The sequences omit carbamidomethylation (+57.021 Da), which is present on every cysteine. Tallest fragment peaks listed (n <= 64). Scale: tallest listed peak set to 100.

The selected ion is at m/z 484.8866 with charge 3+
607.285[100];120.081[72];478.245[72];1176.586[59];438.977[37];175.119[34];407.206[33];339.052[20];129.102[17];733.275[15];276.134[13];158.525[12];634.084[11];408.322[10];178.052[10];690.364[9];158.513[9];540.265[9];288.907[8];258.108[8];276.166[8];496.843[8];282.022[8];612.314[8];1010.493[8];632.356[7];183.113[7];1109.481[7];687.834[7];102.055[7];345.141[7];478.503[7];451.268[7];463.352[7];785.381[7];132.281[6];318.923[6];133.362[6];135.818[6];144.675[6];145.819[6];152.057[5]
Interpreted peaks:
y(1) 175.119
y(2) 276.166
y(3) 407.206
y(4) 478.245
y(5) 607.285
b(3) 258.108
b(8) 733.275
internal TGAD 345.141
imm E 102.055
Likeliest peptide: AADMTGADIEAMTR
How sure: 0.99
Error: -0.3 ppm; Matched intensity: 40%; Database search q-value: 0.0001; From protein: Large ribosomal subunit protein uL11 (rplK, P0A7J9); Protein positions: 114-127; Organism: Escherichia coli; Order not shown by the fragments: A1-D3, M4-D8

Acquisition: Organism(s): Escherichia coli. Recorded for this sample: strain: chi1488 (minicell-producing); material: minicells (cell poles); extract: anti-GFP pull-down of MS2-GFP-bound RNA, on-bead tryptic digest. The peptides come from proteins digested with trypsin. Mass spectrometer used: Q Exactive Plus. Multiply charged fragments may be listed at their singly charged m/z, since the data were charge-deconvoluted.